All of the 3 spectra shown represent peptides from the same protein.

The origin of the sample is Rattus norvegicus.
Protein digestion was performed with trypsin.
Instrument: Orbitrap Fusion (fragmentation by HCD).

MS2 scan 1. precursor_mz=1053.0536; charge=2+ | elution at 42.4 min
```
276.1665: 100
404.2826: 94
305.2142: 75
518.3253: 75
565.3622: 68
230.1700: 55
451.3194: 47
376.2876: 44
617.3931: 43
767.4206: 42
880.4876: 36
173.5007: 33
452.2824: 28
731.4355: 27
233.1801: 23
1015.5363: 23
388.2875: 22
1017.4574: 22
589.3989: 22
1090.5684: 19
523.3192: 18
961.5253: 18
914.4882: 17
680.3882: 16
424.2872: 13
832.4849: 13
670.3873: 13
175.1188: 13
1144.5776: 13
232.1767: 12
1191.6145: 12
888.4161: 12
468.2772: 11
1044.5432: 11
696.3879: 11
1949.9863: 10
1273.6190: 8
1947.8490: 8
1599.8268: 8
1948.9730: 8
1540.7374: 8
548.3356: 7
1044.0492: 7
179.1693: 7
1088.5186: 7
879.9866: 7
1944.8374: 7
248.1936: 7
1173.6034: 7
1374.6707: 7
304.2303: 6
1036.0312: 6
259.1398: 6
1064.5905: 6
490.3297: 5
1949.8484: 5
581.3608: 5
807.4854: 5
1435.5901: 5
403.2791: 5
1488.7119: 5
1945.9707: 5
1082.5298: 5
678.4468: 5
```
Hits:
1) [+304.2071]-VNVNTEETFSDNK[+304.2071] (confidence 99%)
Fragment ions: 404.2826 (b1); 305.2142 (cleaved tag); 518.3253 (b2); 565.3622 (y2); 451.3194 (y1); 376.2876 (a1); 617.3931 (b3); 767.4206 (y4); 731.4355 (b4); 1015.5363 (y6); 589.3989 (a3); 1090.5684 (b7); 961.5253 (b6); 914.4882 (y5); 680.3882 (y3); 832.4849 (b5); 1144.5776 (y7); 1191.6145 (b8); 1044.5432 (prec-NH3²⁺); 1273.6190 (y8); 1540.7374 (b11); 548.3356 (y2-NH3); 1044.0492 (prec-H2O²⁺); 1173.6034 (b8-H2O); 1374.6707 (y9); 490.3297 (a2); 1488.7119 (y10)
Likely also present: [+304.2071]-FAFSSEDEGAGSGPADTR (2+), giving 175.1188 (y1); 276.1665 (y2); 523.3192 (b2); 670.3873 (b3); 888.4161 (y10); 1017.4574 (y11); 1088.5186 (b7); 1435.5901 (y15)

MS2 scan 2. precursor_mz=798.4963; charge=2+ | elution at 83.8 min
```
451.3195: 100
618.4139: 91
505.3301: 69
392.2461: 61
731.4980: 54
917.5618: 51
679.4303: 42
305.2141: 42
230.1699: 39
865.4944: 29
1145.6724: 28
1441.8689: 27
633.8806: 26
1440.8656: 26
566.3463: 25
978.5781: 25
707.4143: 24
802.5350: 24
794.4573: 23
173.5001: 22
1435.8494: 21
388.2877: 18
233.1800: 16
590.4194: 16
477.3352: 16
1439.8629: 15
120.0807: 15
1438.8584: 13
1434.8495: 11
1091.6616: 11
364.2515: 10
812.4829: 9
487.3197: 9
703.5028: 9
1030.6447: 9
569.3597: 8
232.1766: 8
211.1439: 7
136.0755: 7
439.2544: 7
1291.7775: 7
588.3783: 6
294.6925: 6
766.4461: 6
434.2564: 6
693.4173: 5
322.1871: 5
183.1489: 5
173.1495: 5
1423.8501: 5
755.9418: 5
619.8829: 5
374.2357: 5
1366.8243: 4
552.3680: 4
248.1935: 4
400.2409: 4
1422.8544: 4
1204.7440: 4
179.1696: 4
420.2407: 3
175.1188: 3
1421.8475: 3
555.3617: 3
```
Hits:
1) [+304.2071]-SLLLADLDK[+304.2071] (confidence 99%)
Fragment ions: 451.3195 (y1); 618.4139 (b3); 505.3301 (b2); 392.2461 (b1); 731.4980 (b4); 917.5618 (b6); 679.4303 (y3); 305.2141 (cleaved tag); 865.4944 (y5); 1145.6724 (b8); 566.3463 (y2); 978.5781 (y6); 802.5350 (b5); 794.4573 (y4); 590.4194 (a3); 477.3352 (a2); 1091.6616 (y7); 364.2515 (a1); 487.3197 (b2-H2O); 703.5028 (a4); 1030.6447 (b7); 1204.7440 (y8)

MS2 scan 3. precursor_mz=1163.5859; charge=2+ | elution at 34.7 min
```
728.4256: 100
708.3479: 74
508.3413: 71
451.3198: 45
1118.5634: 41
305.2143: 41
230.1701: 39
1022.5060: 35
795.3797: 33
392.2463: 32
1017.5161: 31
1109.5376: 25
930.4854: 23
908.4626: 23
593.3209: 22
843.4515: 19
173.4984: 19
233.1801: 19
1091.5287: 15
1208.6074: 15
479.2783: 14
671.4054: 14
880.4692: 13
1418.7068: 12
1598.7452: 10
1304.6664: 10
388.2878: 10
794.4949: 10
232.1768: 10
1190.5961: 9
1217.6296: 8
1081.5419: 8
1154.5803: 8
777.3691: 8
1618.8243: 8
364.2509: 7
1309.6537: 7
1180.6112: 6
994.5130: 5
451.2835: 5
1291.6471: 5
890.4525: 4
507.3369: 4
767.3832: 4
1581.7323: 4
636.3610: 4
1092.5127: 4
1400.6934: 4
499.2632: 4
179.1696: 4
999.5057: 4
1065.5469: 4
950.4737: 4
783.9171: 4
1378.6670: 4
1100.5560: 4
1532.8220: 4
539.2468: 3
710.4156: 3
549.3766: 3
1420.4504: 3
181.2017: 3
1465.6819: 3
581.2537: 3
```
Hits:
1) [+304.2071]-SSNDSLNSVTSSDGYGK[+304.2071] (confidence 99%)
Fragment ions: 728.4256 (y4); 708.3479 (b4); 508.3413 (y2); 451.3198 (y1); 1118.5634 (y8); 305.2143 (cleaved tag); 1022.5060 (b7); 795.3797 (b5); 392.2463 (b1); 1017.5161 (y7); 1109.5376 (b8); 930.4854 (y6); 908.4626 (b6); 593.3209 (b3); 843.4515 (y5); 1091.5287 (b8-H2O); 1208.6074 (b9); 479.2783 (b2); 671.4054 (y3); 880.4692 (a6); 1418.7068 (y11); 1598.7452 (b13); 1304.6664 (y10); 1190.5961 (b9-H2O); 1217.6296 (y9); 1081.5419 (a8); 1154.5803 (prec-H2O²⁺); 777.3691 (b5-H2O); 1618.8243 (y13); 364.2509 (a1); 1309.6537 (b10); 1180.6112 (a9); 994.5130 (a7); 451.2835 (a2); 1291.6471 (b10-H2O); 890.4525 (b6-H2O); 767.3832 (a5); 1581.7323 (b13-NH3); 1092.5127 (b8-NH3); 1400.6934 (y11-H2O); 999.5057 (y7-H2O); 1378.6670 (b11-H2O); 1100.5560 (y8-H2O); 710.4156 (y4-H2O)

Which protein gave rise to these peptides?
Adenomatous polyposis coli protein (Apc, P70478).